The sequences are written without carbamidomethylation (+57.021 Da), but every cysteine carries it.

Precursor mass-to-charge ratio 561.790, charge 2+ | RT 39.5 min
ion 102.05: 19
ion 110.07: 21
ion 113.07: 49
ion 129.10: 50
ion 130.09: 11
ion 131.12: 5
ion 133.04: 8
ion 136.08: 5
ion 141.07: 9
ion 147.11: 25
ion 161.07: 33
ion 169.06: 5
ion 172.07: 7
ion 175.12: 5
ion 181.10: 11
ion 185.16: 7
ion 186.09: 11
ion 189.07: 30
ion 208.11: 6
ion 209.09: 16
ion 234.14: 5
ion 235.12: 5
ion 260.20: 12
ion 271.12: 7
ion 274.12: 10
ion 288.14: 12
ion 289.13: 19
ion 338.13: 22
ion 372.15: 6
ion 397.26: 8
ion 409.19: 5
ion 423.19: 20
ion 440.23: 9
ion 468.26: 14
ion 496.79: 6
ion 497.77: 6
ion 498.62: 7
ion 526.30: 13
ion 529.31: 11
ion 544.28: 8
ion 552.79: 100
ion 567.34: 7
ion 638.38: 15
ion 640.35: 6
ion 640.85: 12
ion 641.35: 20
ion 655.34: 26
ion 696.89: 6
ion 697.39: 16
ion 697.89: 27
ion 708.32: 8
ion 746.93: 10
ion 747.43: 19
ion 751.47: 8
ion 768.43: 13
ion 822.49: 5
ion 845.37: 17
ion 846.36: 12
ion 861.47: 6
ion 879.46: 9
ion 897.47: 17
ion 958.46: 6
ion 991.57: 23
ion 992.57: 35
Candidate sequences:
1. QPELEEHIK | 99%
Elemental formula: C49H79N13O17 | Intensity explained: 46% | Bond coverage: 8 of 8 | Species: Bacteroides intestinalis | Neutral mass: 1121.565 Da
What each peak is:
102.05 → immonium E
110.07 → immonium H
129.10 → y1-H2O+
130.09 → y1-NH3+
147.11 → y1+
208.11 → b2-H2O+
209.09 → b2-NH3+
260.20 → y2+
338.13 → b3-NH3+
397.26 → y3+
423.19 → b7-H2O++
440.23 → y7-H2O++
497.77 → y8++
526.30 → y4+
552.79 → precursor-H2O++
655.34 → y5+
708.32 → b6-H2O+
768.43 → y6+
845.37 → b7-H2O+
846.36 → b7-NH3+
879.46 → y7-H2O+
897.47 → y7+
958.46 → b8-H2O+

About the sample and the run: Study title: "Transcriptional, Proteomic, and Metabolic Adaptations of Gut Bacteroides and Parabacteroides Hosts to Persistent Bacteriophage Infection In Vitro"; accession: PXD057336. enzyme=trypsin. The instrument in this experiment was Orbitrap Exploris 480; ions were fragmented by HCD.